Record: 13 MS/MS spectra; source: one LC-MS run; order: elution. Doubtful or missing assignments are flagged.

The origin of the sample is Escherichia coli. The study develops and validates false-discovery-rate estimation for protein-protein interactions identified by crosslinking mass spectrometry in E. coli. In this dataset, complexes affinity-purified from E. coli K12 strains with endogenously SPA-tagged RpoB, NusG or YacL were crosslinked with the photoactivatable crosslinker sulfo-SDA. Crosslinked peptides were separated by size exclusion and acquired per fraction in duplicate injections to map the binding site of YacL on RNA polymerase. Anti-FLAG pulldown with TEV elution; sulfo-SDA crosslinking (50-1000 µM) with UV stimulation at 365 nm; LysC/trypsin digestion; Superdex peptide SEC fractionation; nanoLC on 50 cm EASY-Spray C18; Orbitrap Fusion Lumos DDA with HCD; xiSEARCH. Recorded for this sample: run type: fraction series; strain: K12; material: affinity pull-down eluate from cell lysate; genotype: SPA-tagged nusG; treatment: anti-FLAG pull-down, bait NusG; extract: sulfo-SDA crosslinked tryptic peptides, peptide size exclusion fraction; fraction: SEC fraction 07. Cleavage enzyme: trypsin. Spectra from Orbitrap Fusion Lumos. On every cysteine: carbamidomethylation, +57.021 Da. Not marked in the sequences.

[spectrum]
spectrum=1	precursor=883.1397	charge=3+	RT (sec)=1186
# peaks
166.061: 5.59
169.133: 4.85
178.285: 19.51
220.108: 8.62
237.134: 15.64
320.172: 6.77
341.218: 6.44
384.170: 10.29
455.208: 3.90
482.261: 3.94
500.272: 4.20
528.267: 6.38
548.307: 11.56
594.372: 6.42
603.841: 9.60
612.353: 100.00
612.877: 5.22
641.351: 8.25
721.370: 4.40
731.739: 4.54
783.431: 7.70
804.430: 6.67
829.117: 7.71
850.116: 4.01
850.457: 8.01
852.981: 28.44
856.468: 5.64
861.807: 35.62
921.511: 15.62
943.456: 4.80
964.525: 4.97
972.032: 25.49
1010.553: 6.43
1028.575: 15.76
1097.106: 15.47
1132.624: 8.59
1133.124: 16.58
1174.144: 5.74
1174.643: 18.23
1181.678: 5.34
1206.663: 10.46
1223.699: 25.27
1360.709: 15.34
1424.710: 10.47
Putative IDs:
  VHM[Oxidation]AHITHPLVGDPVYGGRPRPPK (prob. 90%)
Molecular formula: C119H187N37O30S
Precursor mass error: +0.3 ppm
Matched intensity: 78%
Backbone bonds with an ion: 11 of 23
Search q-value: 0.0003
Protein: Ribosomal large subunit pseudouridine synthase D (rluD, Q8X9F0)
Explained peaks:
- 612.353: y11++
- 861.807: parent-CH4SO+++
- 852.981: y16++
- 972.032: y18++
- 1223.699: y11
- 1133.124: y21++ isotope
- 1028.575: y19++
- 237.134: b2
- 921.511: y17++
- 1097.106: y20++
- 1360.709: b13-CH4SO
- 1424.710: b13
- 1206.663: y11-NH3
- 384.170: b3
- 603.841: y11-NH3++
- 1132.624: y21++
- 641.351: b6-CH4SO
- 850.457: y23+++ isotope
- 320.172: b3-CH4SO
- 804.430: y22+++
- 341.218: y3
- 1010.553: y9-NH3
- 594.372: y5
- 528.267: b5-CH4SO
- 943.456: b8
- 850.116: y23+++
- 482.261: PLVGD internal
- 455.208: b4

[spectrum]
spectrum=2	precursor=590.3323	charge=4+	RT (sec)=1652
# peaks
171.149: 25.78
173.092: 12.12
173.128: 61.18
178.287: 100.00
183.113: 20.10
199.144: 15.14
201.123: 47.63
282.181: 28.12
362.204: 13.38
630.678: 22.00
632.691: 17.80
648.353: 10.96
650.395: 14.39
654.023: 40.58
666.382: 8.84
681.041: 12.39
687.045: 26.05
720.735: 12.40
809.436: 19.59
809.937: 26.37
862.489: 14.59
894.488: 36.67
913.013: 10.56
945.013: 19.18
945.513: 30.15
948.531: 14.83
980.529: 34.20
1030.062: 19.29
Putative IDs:
  VTVVATGIGM[Oxidation]DKRPEITLVTNK (prob. 90%)
Molecular formula: C102H180N28O33S
Precursor mass error: +0.5 ppm
Matched intensity: 72%
Backbone bonds with an ion: 8 of 21
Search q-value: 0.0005
Protein: Cell division protein FtsZ (ftsZ, P0A9A8)
Explained peaks:
- 173.128: a2
- 201.123: b2
- 654.023: y18+++
- 894.488: y16++
- 980.529: y18++
- 945.513: b10
- 282.181: b3-H2O
- 809.937: y14++ isotope
- 687.045: y19+++
- 171.149: VV-CO internal
- 183.113: b2-H2O
- 809.436: y14++
- 1030.062: y19++
- 945.013: y17++
- 199.144: VV internal
- 948.531: y18-CH4SO++
- 862.489: y16-CH4SO++
- 362.204: y3
- 173.092: y3-NH3++
- 913.013: y17-CH4SO++

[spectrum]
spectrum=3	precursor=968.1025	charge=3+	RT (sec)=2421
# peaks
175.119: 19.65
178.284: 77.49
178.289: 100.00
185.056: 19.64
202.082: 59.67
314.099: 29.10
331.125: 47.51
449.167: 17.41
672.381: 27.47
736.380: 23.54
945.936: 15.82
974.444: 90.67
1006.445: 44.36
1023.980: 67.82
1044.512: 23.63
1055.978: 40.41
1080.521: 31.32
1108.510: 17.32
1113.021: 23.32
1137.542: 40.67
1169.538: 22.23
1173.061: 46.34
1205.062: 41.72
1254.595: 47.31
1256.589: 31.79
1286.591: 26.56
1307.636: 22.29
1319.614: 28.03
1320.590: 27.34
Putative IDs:
  SNEYANLVGGERYEPDEENPM[Oxidation]LGFR (prob. 90%)
Molecular formula: C124H184N34O45S
Precursor mass error: -0.6 ppm
Matched intensity: 72%
Backbone bonds with an ion: 10 of 24
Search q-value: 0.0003
Protein: Phosphoenolpyruvate synthase (ppsA, P23538)
Explained peaks:
- 974.444: y17-CH4SO++
- 1023.980: y18-CH4SO++
- 202.082: b2
- 331.125: b3
- 1254.595: y22-CH4SO++
- 1173.061: y21-CH4SO++
- 1006.445: y17++
- 1205.062: y21++
- 1137.542: y20-CH4SO++
- 1055.978: y18++
- 1256.589: y11-CH4SO
- 314.099: b3-NH3
- 672.381: y6-CH4SO
- 1320.590: y11
- 1286.591: y22++
- 1044.512: y9-CH4SO
- 736.380: y6
- 1169.538: y20++
- 175.119: y1
- 185.056: b2-NH3
- 1108.510: y9

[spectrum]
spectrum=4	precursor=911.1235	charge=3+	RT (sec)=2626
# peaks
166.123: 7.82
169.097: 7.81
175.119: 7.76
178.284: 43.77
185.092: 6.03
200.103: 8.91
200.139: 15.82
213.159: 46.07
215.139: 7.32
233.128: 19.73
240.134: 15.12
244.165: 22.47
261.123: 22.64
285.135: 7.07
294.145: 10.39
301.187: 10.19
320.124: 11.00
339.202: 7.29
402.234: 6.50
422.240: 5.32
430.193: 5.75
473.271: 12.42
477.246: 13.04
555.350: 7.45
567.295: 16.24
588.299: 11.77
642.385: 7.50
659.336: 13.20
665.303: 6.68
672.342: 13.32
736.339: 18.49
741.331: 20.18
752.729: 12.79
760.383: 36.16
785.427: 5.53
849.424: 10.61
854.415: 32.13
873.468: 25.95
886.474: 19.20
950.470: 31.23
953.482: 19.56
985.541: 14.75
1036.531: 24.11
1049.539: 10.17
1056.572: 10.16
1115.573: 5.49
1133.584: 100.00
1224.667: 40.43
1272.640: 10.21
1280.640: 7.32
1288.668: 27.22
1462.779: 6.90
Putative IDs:
  FHANEAAIVAQAGYPAAVTIATNM[Oxidation]AGR (prob. 90%)
Molecular formula: C119H187N35O37S
Precursor mass error: -2.2 ppm
Matched intensity: 38%
Backbone bonds with an ion: 12 of 26
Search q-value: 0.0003
Protein: Protein translocase subunit SecA (secA, Q8X996)
Explained peaks:
- 1224.667: y13-CH4SO
- 854.415: b8
- 950.470: y9
- 1288.668: y13
- 741.331: b7
- 953.482: b9
- 886.474: y9-CH4SO
- 736.339: y7
- 240.134: PAA internal
- 985.541: y10-CH4SO
- 672.342: y7-CH4SO
- 477.246: b9++
- 849.424: y8
- 1049.539: y10
- 1056.572: y11-CH4SO
- 175.119: y1
- 1280.640: b13
- 339.202: PAAV internal
- 285.135: b2
- 665.303: y6
- 785.427: y8-CH4SO

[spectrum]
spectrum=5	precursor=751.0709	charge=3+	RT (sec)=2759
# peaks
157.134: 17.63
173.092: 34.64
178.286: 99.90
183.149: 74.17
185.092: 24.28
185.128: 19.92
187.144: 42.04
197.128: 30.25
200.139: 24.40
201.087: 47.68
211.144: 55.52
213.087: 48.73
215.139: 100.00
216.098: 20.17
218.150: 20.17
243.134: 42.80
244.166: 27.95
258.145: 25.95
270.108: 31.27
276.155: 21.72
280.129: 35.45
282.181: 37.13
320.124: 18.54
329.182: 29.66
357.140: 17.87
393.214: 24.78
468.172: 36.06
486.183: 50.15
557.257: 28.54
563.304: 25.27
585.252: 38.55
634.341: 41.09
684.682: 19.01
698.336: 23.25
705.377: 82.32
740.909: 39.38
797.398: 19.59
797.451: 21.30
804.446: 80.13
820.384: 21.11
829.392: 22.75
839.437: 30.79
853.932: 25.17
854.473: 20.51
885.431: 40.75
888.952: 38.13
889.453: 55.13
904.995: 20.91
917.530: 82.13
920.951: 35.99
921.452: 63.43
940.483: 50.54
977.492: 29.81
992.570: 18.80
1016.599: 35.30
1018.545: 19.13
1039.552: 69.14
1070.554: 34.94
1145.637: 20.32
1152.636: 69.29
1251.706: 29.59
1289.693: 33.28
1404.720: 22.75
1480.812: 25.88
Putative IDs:
  ELAETNITQVIVTHEVEVAR (prob. 99%)
Molecular formula: C97H163N27O34
Precursor mass error: +2.4 ppm
Matched intensity: 23%
Backbone bonds with an ion: 10 of 19
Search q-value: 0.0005
Protein: Arginine transport ATP-binding protein ArtP (artP, P0AAF8)
Explained peaks:
- 215.139: a2
- 1152.636: y10
- 1039.552: y9
- 940.483: y8
- 243.134: b2
- 740.909: y13++
- 839.437: y7
- 329.182: TNI internal
- 1251.706: y11
- 1480.812: y13
- 797.451: y14++
- 904.995: y16++
- 854.473: y15++

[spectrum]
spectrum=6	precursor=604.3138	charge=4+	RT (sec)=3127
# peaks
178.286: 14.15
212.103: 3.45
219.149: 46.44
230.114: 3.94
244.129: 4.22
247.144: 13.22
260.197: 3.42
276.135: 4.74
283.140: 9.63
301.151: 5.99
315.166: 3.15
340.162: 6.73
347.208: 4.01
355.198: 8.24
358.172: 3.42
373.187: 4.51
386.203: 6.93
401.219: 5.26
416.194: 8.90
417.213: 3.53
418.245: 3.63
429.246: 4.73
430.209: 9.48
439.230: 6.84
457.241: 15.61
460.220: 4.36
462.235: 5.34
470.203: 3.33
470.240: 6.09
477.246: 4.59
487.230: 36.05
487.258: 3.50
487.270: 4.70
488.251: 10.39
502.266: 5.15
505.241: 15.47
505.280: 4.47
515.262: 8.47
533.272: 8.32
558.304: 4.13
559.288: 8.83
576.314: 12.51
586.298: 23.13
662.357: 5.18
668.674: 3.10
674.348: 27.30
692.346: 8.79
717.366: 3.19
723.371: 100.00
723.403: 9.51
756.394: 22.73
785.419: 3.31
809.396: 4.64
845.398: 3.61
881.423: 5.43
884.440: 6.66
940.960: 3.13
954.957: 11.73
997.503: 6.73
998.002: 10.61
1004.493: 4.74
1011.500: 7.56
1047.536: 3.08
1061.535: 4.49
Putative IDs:
  FVFPRPMTDRPGLDFSFSGLK (prob. 90%)
Molecular formula: C113H168N28O29S
Precursor mass error: +0.3 ppm
Matched intensity: 36%
Backbone bonds with an ion: 7 of 20
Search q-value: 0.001
Protein: tRNA N6-adenosine threonylcarbamoyltransferase (tsaD, Q8XBK3)
Explained peaks:
- 723.371: y19+++
- 219.149: a2
- 674.348: y18+++
- 756.394: y20+++
- 247.144: b2
- 884.440: y16++
- 662.357: y12++
- 260.197: y2
- 785.419: y7

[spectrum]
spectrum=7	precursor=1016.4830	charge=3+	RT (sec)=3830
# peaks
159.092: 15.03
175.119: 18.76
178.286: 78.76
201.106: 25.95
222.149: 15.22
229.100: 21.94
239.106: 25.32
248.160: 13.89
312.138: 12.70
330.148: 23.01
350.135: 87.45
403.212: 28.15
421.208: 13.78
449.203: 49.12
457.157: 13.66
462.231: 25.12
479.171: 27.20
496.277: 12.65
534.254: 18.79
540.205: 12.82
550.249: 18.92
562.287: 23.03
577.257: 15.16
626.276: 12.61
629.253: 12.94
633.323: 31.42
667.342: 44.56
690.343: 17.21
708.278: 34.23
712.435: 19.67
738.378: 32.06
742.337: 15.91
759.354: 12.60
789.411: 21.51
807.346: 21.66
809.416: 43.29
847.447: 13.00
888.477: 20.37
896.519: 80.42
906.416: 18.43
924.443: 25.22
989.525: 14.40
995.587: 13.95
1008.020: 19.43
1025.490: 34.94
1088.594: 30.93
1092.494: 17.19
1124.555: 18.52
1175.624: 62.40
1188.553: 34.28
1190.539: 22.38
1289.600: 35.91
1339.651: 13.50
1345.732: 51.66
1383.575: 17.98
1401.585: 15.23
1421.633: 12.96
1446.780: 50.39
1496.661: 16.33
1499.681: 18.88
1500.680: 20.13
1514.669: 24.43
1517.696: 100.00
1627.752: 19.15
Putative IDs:
  DAYVLAEGQNELQVPMTYTDAAGNTFTK (prob. 99%)
Molecular formula: C133H203N33O47S
Precursor mass error: +1.4 ppm
Matched intensity: 40%
Backbone bonds with an ion: 15 of 27
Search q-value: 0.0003
Protein: Membrane protein insertase YidC (yidC, P65625)
Explained peaks:
- 1517.696: y14
- 350.135: b3
- 449.203: b4
- 667.342: y6
- 809.416: y8
- 1289.600: y12
- 1025.490: y10
- 1188.553: y11
- 738.378: y7
- 633.323: b6
- 924.443: y9
- 562.287: b5
- 330.148: PMT internal
- 1190.539: b11
- 1500.680: y14-NH3
- 1499.681: y14-H2O
- 248.160: y2
- 421.208: a4
- 312.138: PMT-H2O internal
- 496.277: y4
- 759.354: y14++
Apparently also in the isolation window: M[Oxidation]M[Oxidation]LTDSVSSVQIEDAASQSAAYVVMPMR/3 at m/z 1017.13, with y1 175.119, y3 403.212, y4 534.254, y10 1124.555, y12 1339.651

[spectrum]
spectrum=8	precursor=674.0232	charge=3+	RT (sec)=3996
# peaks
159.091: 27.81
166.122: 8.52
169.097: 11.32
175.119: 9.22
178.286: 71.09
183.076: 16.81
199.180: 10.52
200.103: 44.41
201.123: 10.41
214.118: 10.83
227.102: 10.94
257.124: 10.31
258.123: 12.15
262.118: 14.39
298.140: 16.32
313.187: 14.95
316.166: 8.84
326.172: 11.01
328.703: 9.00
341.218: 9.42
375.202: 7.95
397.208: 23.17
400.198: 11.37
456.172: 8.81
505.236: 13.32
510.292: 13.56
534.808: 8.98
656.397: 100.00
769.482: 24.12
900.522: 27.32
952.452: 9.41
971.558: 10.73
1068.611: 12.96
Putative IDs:
  AQIFNFSSGPAMLPAEVLK (prob. 90%)
Molecular formula: C93H146N22O26S
Precursor mass error: -1.1 ppm
Matched intensity: 60%
Backbone bonds with an ion: 7 of 18
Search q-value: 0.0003
Protein: Phosphoserine aminotransferase (serC, P23721)
Explained peaks:
- 656.397: y6
- 200.103: b2
- 900.522: y8
- 769.482: y7
- 397.208: PAEV internal
- 183.076: b2-NH3
- 298.140: PAE internal
- 313.187: b3
- 262.118: FN internal
- 510.292: PAEVL internal
- 1068.611: y10
- 169.097: PA internal
- 971.558: y9
- 952.452: b9
- 328.703: y6++
- 534.808: y10++
- 375.202: IFN internal

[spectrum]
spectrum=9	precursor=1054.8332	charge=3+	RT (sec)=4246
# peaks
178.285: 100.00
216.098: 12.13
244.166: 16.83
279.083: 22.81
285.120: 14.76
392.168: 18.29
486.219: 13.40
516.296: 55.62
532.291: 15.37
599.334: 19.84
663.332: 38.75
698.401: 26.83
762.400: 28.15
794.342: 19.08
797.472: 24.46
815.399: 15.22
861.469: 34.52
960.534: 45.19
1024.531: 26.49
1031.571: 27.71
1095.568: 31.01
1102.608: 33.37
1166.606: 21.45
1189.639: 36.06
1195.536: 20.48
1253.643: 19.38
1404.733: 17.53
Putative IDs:
  M[Oxidation]MLTDSVSSVQIEDAASQSAAYVVM[Oxidation]PMRL (prob. 45%)
  MM[Oxidation]LTDSVSSVQIEDAASQSAAYVVM[Oxidation]PMRL (prob. 25%)
  M[Oxidation]MLTDSVSSVQIEDAASQSAAYVVMPM[Oxidation]RL (prob. 10%)
  MM[Oxidation]LTDSVSSVQIEDAASQSAAYVVMPM[Oxidation]RL (prob. 5%)
Protein: Beta sliding clamp (dnaN, P0A990)
Explained peaks (top candidate):
- 516.296: y4
- 960.534: y8-CH4SO
- 663.332: y5
- 1189.639: y11-CH4SO
- 861.469: y7
- 1102.608: y10-CH4SO
- 1095.568: y9
- 762.400: y6
- 1031.571: y9-CH4SO
- 698.401: y6-CH4SO
- 1024.531: y8
- 797.472: y7-CH4SO
- 279.083: b2
- 1166.606: y10
- 1195.536: b11
- 599.334: y5-CH4SO
- 1253.643: y11
- 794.342: b7
- 392.168: b3
- 1404.733: y13-CH4SO
- 486.219: QIED internal
- 216.098: SQ internal

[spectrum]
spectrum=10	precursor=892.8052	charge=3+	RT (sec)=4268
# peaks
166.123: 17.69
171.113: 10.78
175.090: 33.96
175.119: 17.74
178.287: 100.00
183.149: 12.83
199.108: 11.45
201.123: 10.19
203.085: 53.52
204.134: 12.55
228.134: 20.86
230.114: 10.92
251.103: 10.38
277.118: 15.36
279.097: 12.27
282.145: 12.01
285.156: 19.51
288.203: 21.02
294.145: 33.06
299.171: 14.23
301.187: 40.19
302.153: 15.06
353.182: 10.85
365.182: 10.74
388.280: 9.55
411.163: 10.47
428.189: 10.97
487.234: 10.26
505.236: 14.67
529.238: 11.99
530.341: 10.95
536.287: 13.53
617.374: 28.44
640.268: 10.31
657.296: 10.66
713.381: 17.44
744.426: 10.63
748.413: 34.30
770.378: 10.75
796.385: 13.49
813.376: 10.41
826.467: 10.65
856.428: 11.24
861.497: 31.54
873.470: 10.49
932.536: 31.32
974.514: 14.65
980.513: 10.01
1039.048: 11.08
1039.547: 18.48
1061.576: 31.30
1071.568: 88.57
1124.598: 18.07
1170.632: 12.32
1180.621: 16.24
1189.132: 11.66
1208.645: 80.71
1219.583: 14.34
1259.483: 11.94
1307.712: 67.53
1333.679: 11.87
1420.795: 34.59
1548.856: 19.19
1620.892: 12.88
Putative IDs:
  AMVQGITQNNAQIVFEALMSNLRK (prob. 99%)
Molecular formula: C115H194N34O35S2
Precursor mass error: +1.9 ppm
Matched intensity: 41%
Backbone bonds with an ion: 14 of 23
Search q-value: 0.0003
Protein: Periplasmic chaperone PpiD (ppiD, P0ADY1)
Explained peaks:
- 1208.645: y10
- 1307.712: y11
- 203.085: b2
- 1420.795: y12
- 748.413: y6
- 175.090: a2
- 861.497: y7
- 932.536: y8
- 1061.576: y9
- 617.374: y5
- 285.156: VQG internal
- 1548.856: y13
- 1039.547: y18++ isotope
- 302.153: b3
- 299.171: QGI internal
- 1039.048: y18++
- 428.189: QNNA internal
- 530.341: y4
- 487.234: b5

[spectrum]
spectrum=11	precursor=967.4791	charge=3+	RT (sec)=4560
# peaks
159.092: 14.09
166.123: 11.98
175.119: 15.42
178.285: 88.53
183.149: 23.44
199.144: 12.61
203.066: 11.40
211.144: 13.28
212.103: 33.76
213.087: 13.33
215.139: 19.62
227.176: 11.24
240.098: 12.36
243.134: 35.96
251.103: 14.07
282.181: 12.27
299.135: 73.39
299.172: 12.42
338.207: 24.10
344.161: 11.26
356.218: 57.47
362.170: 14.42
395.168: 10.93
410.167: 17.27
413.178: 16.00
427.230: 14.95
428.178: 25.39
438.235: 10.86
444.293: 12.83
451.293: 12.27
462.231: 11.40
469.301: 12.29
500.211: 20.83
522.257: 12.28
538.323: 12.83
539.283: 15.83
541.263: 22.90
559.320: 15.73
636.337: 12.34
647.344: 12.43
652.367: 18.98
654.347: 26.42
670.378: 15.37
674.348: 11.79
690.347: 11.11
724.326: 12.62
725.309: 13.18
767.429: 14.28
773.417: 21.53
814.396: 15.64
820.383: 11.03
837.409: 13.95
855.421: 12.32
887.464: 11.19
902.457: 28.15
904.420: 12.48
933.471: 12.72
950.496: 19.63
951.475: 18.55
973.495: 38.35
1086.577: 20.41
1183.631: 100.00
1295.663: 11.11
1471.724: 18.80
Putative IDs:
  VVAQGAPYTWENLCQPLAEVDDVLGR (prob. 90%)
Molecular formula: C128H198N34O41S
Precursor mass error: -0.7 ppm
Matched intensity: 30%
Backbone bonds with an ion: 12 of 25
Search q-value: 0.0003
Protein: Oligopeptidase A (prlC, P27298)
Explained peaks:
- 1183.631: y11
- 973.495: y9
- 902.457: y8
- 773.417: y7
- 1086.577: y10
- 1471.724: y13
- 559.320: y5
- 175.119: y1
- 362.170: PYT internal
- 159.092: immonium W
- 444.293: y4
- 199.144: b2
- 647.344: y12-H2O++
- 299.172: VAQ internal
- 282.181: PLA internal
- 674.348: y6
- 344.161: PYT-H2O internal
- 887.464: b9
- 438.235: b5-NH3

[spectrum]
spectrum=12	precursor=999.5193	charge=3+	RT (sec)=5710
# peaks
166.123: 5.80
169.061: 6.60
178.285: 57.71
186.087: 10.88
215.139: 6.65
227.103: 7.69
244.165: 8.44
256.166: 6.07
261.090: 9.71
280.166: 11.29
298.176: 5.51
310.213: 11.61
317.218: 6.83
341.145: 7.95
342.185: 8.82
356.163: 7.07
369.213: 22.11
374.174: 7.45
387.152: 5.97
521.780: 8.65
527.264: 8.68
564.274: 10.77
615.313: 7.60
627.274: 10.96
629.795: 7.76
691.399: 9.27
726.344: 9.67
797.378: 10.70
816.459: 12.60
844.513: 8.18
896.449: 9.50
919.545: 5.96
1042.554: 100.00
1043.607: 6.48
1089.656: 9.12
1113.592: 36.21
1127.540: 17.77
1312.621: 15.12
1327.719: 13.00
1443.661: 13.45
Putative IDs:
  GQPMLNTAIDAAEMILTLAPETNGQVAVK (prob. 90%)
Molecular formula: C129H218N34O43S2
Precursor mass error: +0.1 ppm
Matched intensity: 54%
Backbone bonds with an ion: 9 of 28
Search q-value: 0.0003
Protein: Respiratory nitrate reductase 1 alpha chain (narG, P09152)
Explained peaks:
- 1042.554: y10
- 1113.592: y11
- 1312.621: b13
- 1443.661: b14
- 1327.719: y13
- 816.459: y8
- 627.274: PETNGQ internal
- 186.087: b2
- 261.090: EM internal
- 342.185: PML internal
- 527.264: b5
- 521.780: y10++
- 227.103: PE internal
- 374.174: EMI internal
- 356.163: EMI-H2O internal
- 317.218: y3
- 215.139: LT internal
- 169.061: b2-NH3
- 387.152: DAAE internal

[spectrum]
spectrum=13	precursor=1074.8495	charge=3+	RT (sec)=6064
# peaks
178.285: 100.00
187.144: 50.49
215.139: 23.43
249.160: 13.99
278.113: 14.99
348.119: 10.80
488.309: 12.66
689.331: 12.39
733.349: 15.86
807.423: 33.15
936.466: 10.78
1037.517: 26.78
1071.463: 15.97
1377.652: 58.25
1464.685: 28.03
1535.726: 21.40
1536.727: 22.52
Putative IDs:
  TIYDSVYNDLINYLASPDQTEGFDDLIK (prob. 90%)
Molecular formula: C145H216N32O51
Precursor mass error: -0.8 ppm
Matched intensity: 70%
Backbone bonds with an ion: 10 of 27
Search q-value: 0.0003
Protein: RNA polymerase-associated protein RapA (rapA, P60241)
Explained peaks:
- 1377.652: y12
- 187.144: y3++
- 807.423: y7
- 1464.685: y13
- 1037.517: y9
- 215.139: b2
- 1536.727: y14 isotope
- 1535.726: y14
- 1071.463: b9
- 278.113: YN internal
- 488.309: y4
- 689.331: y12++
- 936.466: y8